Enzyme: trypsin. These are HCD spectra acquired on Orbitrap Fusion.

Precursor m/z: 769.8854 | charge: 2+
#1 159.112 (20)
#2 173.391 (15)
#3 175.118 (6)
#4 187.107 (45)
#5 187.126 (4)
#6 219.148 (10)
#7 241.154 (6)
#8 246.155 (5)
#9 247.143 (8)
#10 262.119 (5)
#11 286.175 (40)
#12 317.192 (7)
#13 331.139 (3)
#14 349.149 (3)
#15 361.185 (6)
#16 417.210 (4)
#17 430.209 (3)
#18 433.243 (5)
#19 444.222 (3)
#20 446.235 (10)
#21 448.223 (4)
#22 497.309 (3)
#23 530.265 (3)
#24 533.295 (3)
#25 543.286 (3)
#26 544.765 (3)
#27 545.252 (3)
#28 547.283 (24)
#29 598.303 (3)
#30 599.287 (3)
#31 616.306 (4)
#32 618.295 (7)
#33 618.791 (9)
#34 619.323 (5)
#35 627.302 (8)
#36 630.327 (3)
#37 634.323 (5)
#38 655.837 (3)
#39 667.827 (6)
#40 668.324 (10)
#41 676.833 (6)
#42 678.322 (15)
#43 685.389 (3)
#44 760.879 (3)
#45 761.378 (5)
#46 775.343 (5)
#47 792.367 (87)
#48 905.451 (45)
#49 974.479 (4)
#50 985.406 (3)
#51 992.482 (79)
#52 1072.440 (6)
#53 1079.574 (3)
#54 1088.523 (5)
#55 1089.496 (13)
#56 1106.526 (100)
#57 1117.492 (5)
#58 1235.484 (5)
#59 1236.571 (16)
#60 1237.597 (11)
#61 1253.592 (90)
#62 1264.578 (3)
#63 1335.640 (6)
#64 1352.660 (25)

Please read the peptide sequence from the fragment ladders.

The precursor m/z of 769.8854 at charge 2+ translates to a neutral mass of 1537.756 Da.

y ladder (C-terminus first), start = water + proton (19.018):
y1 175.118: +156.100 = R
y2 246.155: +71.037 = A
y3 317.192: +71.037 = A
y4 446.235: +129.043 = a mass that would fit E
y6 678.322: +232.087 = perhaps M + T (order unknown)
y7 792.367: +114.045 = N
y8 905.451: +113.084 = L/I
y10 1106.526: +201.075 = perhaps N + S (order unknown)
y11 1253.592: +147.066 = F
y12 1352.660: +99.068 = V
From the last y ion up to MH+: 186.10 = perhaps S + V (order unknown)

b ions read from the N-terminal end; the starting point is a proton (1.007):
b2 187.107: +186.100 = perhaps S + V (order unknown)
b3 286.175: +99.068 = V
b4 433.243: +147.068 = F
b5 547.283: +114.040 = N
b6 634.323: +87.040 = S
b ion 992.482: +358.159 = an unresolved gap

Given the precursor mass, the b ion at 992.482 and the y ion at 678.322 break bonds that are 131.03 apart: M
Given the precursor mass, the b ion at 992.482 and the y ion at 446.235 break bonds that are 101.05 apart: T

What the steps support is (186.100 Da)VFNSLNMT(129.043 Da)AAR; they leave the rest open. Any L could be I.

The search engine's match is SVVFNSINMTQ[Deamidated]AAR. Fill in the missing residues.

186.100: SV, 186.100 by calculation
129.043: Q[Deamidated], 129.043 by calculation
Total: 1537.756 Da calculated, 1537.756 Da from the precursor.

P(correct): 0.99
Peaks accounted for: 159.112: a2; 175.118: y1; 187.107: b2; 219.148: internal VF-CO; 246.155: y2; 247.143: internal VF; 262.119: internal FN; 286.175: b3; 317.192: y3; 331.139: internal FNS-H2O; 349.149: internal FNS; 361.185: internal VFN; 433.243: b4; 444.222: y8-H2O 2+; 446.235: y4; 530.265: b5-NH3; 544.765: y10-H2O 2+; 545.252: y10-NH3 2+; 547.283: b5; 616.306: b6-H2O; 618.295: y11-H2O 2+; 618.791: y11-NH3 2+; 627.302: y11 2+; 634.323: b6; 667.827: y12-H2O 2+; 668.324: y12-NH3 2+; 676.833: y12 2+; 678.322: y6; 760.879: precursor-H2O 2+; 761.378: precursor-NH3 2+; 775.343: y7-NH3; 792.367: y7; 905.451: y8; 974.479: b9-H2O; 992.482: b9; 1088.523: y10-H2O; 1089.496: y10-NH3; 1106.526: y10; 1236.571: y11-NH3; 1253.592: y11; 1335.640: y12-NH3; 1352.660: y12